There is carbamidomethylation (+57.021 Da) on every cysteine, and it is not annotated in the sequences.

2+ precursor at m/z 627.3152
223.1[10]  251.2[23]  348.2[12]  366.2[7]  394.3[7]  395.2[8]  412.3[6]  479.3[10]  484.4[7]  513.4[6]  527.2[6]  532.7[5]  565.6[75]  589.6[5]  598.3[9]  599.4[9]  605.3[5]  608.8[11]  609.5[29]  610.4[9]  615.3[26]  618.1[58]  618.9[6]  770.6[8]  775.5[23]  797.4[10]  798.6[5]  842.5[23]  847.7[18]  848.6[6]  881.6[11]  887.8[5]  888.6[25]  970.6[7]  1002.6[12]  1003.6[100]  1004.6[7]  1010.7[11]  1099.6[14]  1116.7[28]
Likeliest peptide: HLDLFTDQEK(+8.01)
Estimated probability: 0.99
Modified residues: a heavy SILAC label on K10
Theoretical neutral mass: 1252.6179 Da
Mass error: -1.6 ppm
Protein match: Alkylhydroperoxidase AhpD family protein (NWMN_2371, A0A0H3KIR5)
Measured neutral mass: 1252.616 Da
Identified fragments:
1003.6,y8
618.1,parent-18^2+
1116.7,y9
888.6,y7
775.5,y6
251.2,b2
842.5,b7
1099.6,b9
348.2,b3-18
223.1,a2
479.3,b4
395.2,y3-17
970.6,b8
366.2,b3
394.3,y3-18
1004.6,y8 13C
412.3,y3

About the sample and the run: Material from Staphylococcus aureus subsp. aureus str. Newman was analysed. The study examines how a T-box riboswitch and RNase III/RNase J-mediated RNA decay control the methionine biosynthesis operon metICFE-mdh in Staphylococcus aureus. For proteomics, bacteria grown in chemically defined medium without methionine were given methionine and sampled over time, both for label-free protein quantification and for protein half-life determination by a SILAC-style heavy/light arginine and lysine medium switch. The peptides result from digestion with trypsin. Note that fragmentation was by CID. MS2 resolution: low (0.5 m/z tolerance).